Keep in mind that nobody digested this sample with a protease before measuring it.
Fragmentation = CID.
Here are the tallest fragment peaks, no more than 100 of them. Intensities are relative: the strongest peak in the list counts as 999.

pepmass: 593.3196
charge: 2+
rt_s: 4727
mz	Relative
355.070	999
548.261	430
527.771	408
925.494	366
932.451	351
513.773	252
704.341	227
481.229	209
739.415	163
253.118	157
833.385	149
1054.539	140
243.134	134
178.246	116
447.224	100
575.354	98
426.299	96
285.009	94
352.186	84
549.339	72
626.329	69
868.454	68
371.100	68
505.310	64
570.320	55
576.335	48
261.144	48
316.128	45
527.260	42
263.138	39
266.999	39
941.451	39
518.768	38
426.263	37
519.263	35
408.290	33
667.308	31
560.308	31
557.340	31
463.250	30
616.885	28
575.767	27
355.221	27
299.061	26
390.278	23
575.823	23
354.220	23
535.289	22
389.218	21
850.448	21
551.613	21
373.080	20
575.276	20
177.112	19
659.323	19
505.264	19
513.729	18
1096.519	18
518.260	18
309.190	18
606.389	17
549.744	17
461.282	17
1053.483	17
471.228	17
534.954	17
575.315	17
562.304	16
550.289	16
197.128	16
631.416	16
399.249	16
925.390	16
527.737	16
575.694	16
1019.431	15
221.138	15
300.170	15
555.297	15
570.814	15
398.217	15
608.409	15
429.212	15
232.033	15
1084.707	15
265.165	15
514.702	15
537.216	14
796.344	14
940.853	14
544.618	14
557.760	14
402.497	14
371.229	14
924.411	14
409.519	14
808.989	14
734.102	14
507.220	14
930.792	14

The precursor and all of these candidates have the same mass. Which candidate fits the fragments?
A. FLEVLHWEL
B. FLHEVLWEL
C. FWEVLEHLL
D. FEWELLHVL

B fits best. Matches (b and y ions) = 7 for A, 11 for B, 4 for C and 2 for D.

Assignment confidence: confident
Fragment annotation: [(527.771, "b8++"), (925.494, "b7"), (739.415, "b6"), (1054.539, "b8"), (243.134, "y2-H2O"), (447.224, "y3"), (626.329, "b5"), (261.144, "y2"), (527.260, "b4"), (518.768, "b8-H2O++"), (560.308, "y4"), (463.250, "b7++"), (398.217, "b3"), (429.212, "y3-H2O")]
Likely co-fragmented peptide: FLQEWEVYA (2+), giving y2 253.118, y3 352.186, b3 389.218, y4 481.229, b4 518.260, y5 667.308, b5 704.341, b6 833.385, y7 924.411, b7 932.451